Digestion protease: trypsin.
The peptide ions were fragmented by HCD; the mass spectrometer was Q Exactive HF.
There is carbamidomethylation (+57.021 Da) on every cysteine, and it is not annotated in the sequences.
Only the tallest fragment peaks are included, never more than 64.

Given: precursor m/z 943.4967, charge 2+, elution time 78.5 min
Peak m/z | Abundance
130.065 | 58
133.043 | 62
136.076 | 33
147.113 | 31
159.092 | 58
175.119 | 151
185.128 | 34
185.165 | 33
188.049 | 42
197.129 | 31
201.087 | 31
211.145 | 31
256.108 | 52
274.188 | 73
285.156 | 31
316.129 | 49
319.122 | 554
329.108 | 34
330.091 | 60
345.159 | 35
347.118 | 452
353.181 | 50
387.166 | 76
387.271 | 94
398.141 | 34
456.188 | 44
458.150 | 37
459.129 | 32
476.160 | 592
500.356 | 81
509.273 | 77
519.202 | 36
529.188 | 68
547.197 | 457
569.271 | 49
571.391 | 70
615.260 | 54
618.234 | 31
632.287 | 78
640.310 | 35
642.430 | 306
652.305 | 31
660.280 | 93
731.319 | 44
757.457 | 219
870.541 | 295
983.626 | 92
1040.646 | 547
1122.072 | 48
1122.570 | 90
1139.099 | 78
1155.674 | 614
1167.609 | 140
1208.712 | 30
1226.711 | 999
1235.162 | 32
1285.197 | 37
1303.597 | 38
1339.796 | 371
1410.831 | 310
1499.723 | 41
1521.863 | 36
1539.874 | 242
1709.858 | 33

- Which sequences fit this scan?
  CWEALADGLLDAALLVR - firm

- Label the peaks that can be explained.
  133.043 is a1 | 159.092 is Imm-W | 175.119 is y1 | 185.128 is internal-AL | 201.087 is internal-EA | 274.188 is y2 | 316.129 is internal-WE | 319.122 is a2 | 329.108 is b2-H2O | 347.118 is b2 | 387.166 is internal-WEA | 387.271 is y3 | 458.150 is b3-H2O | 476.160 is b3 | 500.356 is y4 | 519.202 is a4 | 529.188 is b4-H2O | 547.197 is b4 | 571.391 is y5 | 632.287 is a5 | 642.430 is y6 | 660.280 is b5 | 731.319 is b6 | 757.457 is y7 | 870.541 is y8 | 983.626 is y9 | 1040.646 is y10 | 1155.674 is y11 | 1226.711 is y12 | 1339.796 is y13 | 1410.831 is y14 | 1499.723 is b14 | 1521.863 is y15-H2O | 1539.874 is y15

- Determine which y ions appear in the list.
  y1, y2, y3, y4, y5, y6, y7, y8, y9, y10, y11, y12, y13, y14 and y15.